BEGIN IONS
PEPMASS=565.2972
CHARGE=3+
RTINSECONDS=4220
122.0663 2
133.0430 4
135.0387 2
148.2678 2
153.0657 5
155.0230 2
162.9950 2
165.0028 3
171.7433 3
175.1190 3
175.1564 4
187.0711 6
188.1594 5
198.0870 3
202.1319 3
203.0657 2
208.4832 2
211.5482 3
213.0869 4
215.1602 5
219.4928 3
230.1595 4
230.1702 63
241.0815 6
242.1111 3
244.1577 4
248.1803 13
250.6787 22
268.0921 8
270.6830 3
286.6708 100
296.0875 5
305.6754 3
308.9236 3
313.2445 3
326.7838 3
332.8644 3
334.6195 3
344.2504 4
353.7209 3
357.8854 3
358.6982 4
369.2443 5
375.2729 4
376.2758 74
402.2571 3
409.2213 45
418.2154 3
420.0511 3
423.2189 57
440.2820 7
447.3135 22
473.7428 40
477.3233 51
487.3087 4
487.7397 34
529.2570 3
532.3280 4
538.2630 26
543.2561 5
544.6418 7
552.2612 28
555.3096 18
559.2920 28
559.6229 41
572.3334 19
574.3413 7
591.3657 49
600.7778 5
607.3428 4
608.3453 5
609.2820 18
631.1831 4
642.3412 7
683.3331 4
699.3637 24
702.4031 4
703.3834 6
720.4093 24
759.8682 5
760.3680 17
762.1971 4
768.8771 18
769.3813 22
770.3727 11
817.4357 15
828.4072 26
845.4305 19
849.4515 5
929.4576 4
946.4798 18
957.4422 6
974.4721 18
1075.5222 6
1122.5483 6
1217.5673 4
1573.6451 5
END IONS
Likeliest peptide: (tmt)-RADSGEEENTK(tmt)
Certainty: confident
Molecular formula: C63[13C]8H118N18[15N]2O27 | Bonds covered: 7 of 10 | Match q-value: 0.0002 | From protein: Protein PBDC1 (PBDC1, Q9BVG4) | Taxon: Homo sapiens | Measured neutral mass: 1692.870 Da | Order taken from the database: R1-D3, S4-G5
Marked peaks:
  187.0711 int AD
  203.0657 int DS
  230.1595 y(2)-18^2+
  230.1702 cleaved tag
  286.6708 b(3)^2+
  358.6982 b(5)^2+
  376.2758 y(1)
  423.2189 b(6)^2+
  440.2820 b(2)-17
  477.3233 y(2)
  487.7397 b(7)^2+
  543.2561 b(8)-18^2+
  552.2612 b(8)^2+
  555.3096 b(3)-17
  559.2920 precursor-18^3+
  559.6229 precursor-17^3+
  572.3334 b(3)
  574.3413 y(3)-17
  591.3657 y(3)
  609.2820 b(9)^2+
  642.3412 b(4)-17
  699.3637 b(5)-17
  702.4031 y(4)-18
  703.3834 y(4)-17
  720.4093 y(4)
  817.4357 a(6)
  828.4072 b(6)-17
  845.4305 b(6)
  849.4515 y(5)
  946.4798 a(7)
  957.4422 b(7)-17
  974.4721 b(7)
  1122.5483 y(8)
  1217.5673 b(9)

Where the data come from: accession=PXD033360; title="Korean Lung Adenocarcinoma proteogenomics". Material from Homo sapiens was analysed. Sample conditions: material: lung tissue; clinical group: never-smoker lung adenocarcinoma without EGFR or ALK alteration; extract: tryptic peptides, high-pH reversed-phase fraction, global proteome; fraction: 10. The proteins were cleaved with trypsin. MS/MS on Q Exactive, fragmentation by HCD.